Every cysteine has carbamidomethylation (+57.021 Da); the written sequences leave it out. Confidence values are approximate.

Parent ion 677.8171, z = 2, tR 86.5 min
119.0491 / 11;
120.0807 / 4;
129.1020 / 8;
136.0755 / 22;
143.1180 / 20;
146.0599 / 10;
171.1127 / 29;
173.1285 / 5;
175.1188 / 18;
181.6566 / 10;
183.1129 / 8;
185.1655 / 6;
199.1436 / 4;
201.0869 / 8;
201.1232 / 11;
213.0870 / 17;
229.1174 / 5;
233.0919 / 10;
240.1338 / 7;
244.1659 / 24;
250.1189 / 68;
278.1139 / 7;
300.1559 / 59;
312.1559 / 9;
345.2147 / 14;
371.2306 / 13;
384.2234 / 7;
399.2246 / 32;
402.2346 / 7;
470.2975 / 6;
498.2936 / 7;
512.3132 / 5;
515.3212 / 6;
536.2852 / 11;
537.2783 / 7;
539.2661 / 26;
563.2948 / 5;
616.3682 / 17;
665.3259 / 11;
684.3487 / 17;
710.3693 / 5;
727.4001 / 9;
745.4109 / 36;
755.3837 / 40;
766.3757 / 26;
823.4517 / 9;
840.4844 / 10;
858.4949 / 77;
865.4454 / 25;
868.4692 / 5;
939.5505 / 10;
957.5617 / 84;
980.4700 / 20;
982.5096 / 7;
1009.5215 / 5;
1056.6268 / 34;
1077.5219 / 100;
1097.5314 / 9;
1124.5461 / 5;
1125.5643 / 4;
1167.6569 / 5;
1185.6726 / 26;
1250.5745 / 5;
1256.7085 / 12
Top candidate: NYPDVTEVFDR (99%)
Molecular formula: C60H87N15O21
Calculated mass: 1353.6201 Da
Precursor error: -0.3 ppm
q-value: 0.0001
Matched peaks:
119.0491 / 11 = ?;
120.0807 / 4 = immonium F;
129.1020 / 8 = ?;
136.0755 / 22 = immonium Y;
143.1180 / 20 = ?;
146.0599 / 10 = ?;
171.1127 / 29 = ?;
173.1285 / 5 = ?;
175.1188 / 18 = y1;
181.6566 / 10 = ?;
183.1129 / 8 = ?;
185.1655 / 6 = ?;
199.1436 / 4 = ?;
201.0869 / 8 = ?;
201.1232 / 11 = ?;
213.0870 / 17 = ?;
229.1174 / 5 = ?;
233.0919 / 10 = ?;
240.1338 / 7 = ?;
244.1659 / 24 = ?;
250.1189 / 68 = a2;
278.1139 / 7 = b2;
300.1559 / 59 = ?;
312.1559 / 9 = internal PDV;
345.2147 / 14 = ?;
371.2306 / 13 = ?;
384.2234 / 7 = ?;
399.2246 / 32 = ?;
402.2346 / 7 = ?;
470.2975 / 6 = ?;
498.2936 / 7 = ?;
512.3132 / 5 = ?;
515.3212 / 6 = ?;
536.2852 / 11 = y4;
537.2783 / 7 = ?;
539.2661 / 26 = y9^2;
563.2948 / 5 = ?;
616.3682 / 17 = ?;
665.3259 / 11 = y5;
684.3487 / 17 = ?;
710.3693 / 5 = ?;
727.4001 / 9 = ?;
745.4109 / 36 = ?;
755.3837 / 40 = ?;
766.3757 / 26 = y6;
823.4517 / 9 = ?;
840.4844 / 10 = ?;
858.4949 / 77 = ?;
865.4454 / 25 = y7;
868.4692 / 5 = ?;
939.5505 / 10 = ?;
957.5617 / 84 = ?;
980.4700 / 20 = y8;
982.5096 / 7 = ?;
1009.5215 / 5 = ?;
1056.6268 / 34 = ?;
1077.5219 / 100 = y9;
1097.5314 / 9 = ?;
1124.5461 / 5 = ?;
1125.5643 / 4 = ?;
1167.6569 / 5 = ?;
1185.6726 / 26 = ?;
1250.5745 / 5 = ?;
1256.7085 / 12 = ?
Probable co-eluting peptide: VAEVVLETLGTPK [z=2] - b2 171.1127, y2 244.1659, b3 300.1559, y3 345.2147, b4 399.2246, y4 402.2346, b5 498.2936, y5 515.3212, y6 616.3682, y7 745.4109, y8 858.4949, y9 957.5617, y10 1056.6268, y11 1185.6726, y12 1256.7085

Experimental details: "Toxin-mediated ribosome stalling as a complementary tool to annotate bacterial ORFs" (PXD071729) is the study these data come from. Sample species: Mycobacterium tuberculosis H37Rv. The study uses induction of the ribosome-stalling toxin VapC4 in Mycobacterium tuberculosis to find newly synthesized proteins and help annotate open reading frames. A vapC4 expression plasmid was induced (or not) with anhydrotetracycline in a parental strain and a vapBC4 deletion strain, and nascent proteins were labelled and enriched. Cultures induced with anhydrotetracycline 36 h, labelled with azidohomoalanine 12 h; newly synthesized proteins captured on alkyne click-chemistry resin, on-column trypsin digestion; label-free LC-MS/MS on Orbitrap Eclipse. Digestion of the proteins employed trypsin. Data were collected on Orbitrap Eclipse.